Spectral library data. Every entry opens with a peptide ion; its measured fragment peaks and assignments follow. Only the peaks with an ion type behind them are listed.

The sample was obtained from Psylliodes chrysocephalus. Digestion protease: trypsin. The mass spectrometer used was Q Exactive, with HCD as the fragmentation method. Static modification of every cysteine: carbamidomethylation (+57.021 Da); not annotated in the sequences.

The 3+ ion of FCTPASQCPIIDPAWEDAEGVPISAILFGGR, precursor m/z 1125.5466
  m/z: 1630.837; Int: 4 [y16]
  m/z: 1558.705; Int: 5 [b14]
  m/z: 1501.806; Int: 4 [y15]
  m/z: 1390.612; Int: 7 [b12]
  m/z: 1386.770; Int: 3 [y14]
  m/z: 1315.736; Int: 6 [y13]
  m/z: 1275.583; Int: 9 [b11]
  m/z: 1257.578; Int: 2 [b11-H2O]
  m/z: 1186.696; Int: 18 [y12]
  m/z: 1162.506; Int: 4 [b10]
  m/z: 1129.681; Int: 4 [y11]
  m/z: 1030.605; Int: 100 [y10]
  m/z: 952.364; Int: 9 [b8]
  m/z: 934.357; Int: 3 [b8-H2O]
  m/z: 820.469; Int: 9 [y8]
  m/z: 792.334; Int: 4 [b7]
  m/z: 774.327; Int: 2 [b7-H2O]
  m/z: 733.444; Int: 2 [y7]
  m/z: 662.399; Int: 3 [y6]
  m/z: 599.246; Int: 8 [internal PAWED]
  m/z: 549.315; Int: 6 [y5]
  m/z: 515.806; Int: 7 [y10^2]
  m/z: 484.216; Int: 3 [internal PAWE]
  m/z: 436.231; Int: 5 [y4]
  m/z: 409.155; Int: 3 [b3]
  m/z: 289.162; Int: 6 [y3]
  m/z: 284.123; Int: 2 [internal DPA]
Probability correct: 99%